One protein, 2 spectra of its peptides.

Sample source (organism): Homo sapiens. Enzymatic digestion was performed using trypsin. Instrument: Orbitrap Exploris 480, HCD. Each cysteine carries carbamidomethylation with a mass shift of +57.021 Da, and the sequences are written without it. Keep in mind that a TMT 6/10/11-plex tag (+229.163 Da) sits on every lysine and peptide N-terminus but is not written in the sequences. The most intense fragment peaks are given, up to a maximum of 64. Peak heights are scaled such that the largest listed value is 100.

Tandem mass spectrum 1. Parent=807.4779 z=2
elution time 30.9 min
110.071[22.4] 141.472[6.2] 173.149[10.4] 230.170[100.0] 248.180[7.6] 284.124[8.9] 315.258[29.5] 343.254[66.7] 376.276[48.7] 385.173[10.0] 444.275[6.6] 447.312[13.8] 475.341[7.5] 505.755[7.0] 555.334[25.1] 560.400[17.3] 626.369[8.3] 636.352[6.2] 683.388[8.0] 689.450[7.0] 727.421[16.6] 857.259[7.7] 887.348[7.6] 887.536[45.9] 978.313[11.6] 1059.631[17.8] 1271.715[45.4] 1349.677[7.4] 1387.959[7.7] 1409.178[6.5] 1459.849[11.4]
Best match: LPDATPTELAK, 99%
Fragment matches:
tag ion	230.170
int(PDA)	284.124
a1	315.258
b1	343.254
y1	376.276
int(PDAT)	385.173
y6++	444.275
y2	447.312
b3	555.334
y3	560.400
b4	626.369
y10++	636.352
y4	689.450
b5	727.421
y6	887.536
y8	1059.631
y10	1271.715

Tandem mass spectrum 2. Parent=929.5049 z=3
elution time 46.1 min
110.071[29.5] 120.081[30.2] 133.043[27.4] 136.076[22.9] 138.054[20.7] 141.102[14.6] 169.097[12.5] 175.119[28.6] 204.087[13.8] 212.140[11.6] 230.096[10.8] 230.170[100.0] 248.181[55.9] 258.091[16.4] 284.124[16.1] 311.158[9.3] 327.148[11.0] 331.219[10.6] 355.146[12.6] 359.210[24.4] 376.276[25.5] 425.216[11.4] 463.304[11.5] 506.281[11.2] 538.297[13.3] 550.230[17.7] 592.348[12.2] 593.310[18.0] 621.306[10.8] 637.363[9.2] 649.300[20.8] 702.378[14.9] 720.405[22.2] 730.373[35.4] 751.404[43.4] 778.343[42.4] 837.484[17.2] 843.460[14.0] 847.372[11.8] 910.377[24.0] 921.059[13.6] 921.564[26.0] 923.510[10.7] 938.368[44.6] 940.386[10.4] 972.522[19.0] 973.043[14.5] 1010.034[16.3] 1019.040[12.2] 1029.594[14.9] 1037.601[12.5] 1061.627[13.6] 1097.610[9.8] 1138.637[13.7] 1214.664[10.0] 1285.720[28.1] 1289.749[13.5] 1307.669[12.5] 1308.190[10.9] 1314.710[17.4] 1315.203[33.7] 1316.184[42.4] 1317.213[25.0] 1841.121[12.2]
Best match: EFSHLGKEDFTSLSLVLYSR, 99%
Fragment matches:
H immonium	110.071
F immonium	120.081
Y immonium	136.076
y1	175.119
tag ion	230.170
a1	331.219
b1	359.210
y3	425.216
b2	506.281
y4	538.297
b3	593.310
y5	637.363
a4	702.378
b4	730.373
b9++	751.404
y7	837.484
b5	843.460
precursor-H2O+++	923.510
y15++	972.522
b14-H2O++	1010.034
b14++	1019.040
y9	1037.601
y17++	1097.610
y10	1138.637
y19++	1214.664
y11	1285.720

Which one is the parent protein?
Vitamin D-binding protein (GC, P02774).

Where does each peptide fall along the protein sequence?
EFSHLGKEDFTSLSLVLYSR (31-50), LPDATPTELAK (430-440).

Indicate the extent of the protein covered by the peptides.
7% of the protein: 31 of 474 residues.